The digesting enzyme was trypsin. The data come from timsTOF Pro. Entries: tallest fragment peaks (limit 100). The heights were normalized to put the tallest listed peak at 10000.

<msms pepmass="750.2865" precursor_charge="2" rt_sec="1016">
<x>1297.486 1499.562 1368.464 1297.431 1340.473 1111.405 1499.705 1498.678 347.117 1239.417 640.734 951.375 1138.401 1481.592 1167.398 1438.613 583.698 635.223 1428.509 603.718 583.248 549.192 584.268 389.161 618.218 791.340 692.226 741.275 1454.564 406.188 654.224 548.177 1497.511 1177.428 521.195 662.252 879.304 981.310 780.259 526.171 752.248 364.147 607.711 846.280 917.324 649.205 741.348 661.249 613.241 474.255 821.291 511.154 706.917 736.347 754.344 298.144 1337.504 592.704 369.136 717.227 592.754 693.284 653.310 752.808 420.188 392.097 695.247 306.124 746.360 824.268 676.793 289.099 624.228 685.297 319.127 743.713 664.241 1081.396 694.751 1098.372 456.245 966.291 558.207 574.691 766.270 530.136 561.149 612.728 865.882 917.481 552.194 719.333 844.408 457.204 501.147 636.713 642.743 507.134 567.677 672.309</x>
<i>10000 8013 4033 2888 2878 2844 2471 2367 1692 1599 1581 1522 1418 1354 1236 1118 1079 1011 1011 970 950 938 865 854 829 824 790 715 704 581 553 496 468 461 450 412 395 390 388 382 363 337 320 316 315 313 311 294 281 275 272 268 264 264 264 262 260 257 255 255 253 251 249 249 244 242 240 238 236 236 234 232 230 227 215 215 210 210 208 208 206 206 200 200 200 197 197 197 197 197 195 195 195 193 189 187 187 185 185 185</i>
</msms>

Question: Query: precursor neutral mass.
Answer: A neutral mass of 1498.558 Da follows from (m/z − 1.00728) × 2.

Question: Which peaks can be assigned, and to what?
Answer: y4 = 420.188 | y5 = 583.248 | y7 = 791.340 | y8 = 951.375 | y9 = 1111.405 | y10 = 1297.486 | y11 = 1428.509 | b3 = 389.161 | b4 = 549.192 | b6 = 780.259 | b7 = 917.324 | b10 = 1297.431 | b11 = 1368.464 | a4 = 521.195 | a11 = 1340.473 | precursor-H2O++ = 741.275 | precursor = 1499.562

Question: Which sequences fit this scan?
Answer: AMWC(cam)C(cam)AHYC(cam)GAI
Probability: 0.99
Alternative assignments: none